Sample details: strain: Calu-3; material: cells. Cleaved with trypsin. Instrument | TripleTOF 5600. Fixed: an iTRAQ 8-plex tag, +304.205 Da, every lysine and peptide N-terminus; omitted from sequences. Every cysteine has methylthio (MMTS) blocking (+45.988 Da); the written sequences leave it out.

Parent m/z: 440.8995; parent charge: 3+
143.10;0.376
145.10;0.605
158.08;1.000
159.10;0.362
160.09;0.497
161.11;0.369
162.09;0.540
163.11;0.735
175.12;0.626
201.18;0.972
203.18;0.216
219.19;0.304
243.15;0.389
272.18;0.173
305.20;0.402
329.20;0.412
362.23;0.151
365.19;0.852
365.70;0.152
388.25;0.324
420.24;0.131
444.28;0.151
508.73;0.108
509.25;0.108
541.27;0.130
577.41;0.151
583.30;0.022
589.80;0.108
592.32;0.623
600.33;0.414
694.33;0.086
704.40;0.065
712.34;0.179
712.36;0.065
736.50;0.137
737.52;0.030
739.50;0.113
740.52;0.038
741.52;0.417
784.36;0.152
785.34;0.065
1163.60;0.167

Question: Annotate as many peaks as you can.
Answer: 175.12 (y1 +R); 272.18 (y2 +P); 329.20 (y3 +G); 243.15 (y4++ +R); 600.33 (y5 +D); 365.19 (y6++ +E); 592.32 (b3 +TAD); 583.30 (y5-NH3); 712.34 (y6-NH3)

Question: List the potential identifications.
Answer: TADEDRGPR, 99%

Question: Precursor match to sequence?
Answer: Theoretical m/z = 440.8985, thus error = +2.3 ppm.

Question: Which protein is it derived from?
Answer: Eukaryotic translation initiation factor 3 subunit A (EIF3A, Q14152), residues 1031 to 1039.